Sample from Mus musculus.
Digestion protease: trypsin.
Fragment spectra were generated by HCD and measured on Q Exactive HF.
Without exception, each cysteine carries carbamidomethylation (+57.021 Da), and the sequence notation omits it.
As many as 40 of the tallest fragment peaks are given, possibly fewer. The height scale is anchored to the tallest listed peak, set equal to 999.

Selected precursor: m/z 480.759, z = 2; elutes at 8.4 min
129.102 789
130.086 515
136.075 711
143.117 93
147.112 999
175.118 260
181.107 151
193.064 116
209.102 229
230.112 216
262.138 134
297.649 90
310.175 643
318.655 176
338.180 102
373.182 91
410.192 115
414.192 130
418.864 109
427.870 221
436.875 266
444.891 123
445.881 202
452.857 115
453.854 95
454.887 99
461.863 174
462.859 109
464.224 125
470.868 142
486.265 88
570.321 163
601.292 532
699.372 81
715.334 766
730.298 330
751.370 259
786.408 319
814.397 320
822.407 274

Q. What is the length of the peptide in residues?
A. 8 residues long.

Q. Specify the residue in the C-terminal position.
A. K, that is, lysine.

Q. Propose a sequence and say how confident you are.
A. {"RSEIDNVK": "99%"}

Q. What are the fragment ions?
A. y1-H2O = 129.102; y1-NH3 = 130.086; y1 = 147.112; b3 = 373.182; b4 = 486.265; y5-H2O = 570.321; b5 = 601.292; b6 = 715.334; a7 = 786.408; b7 = 814.397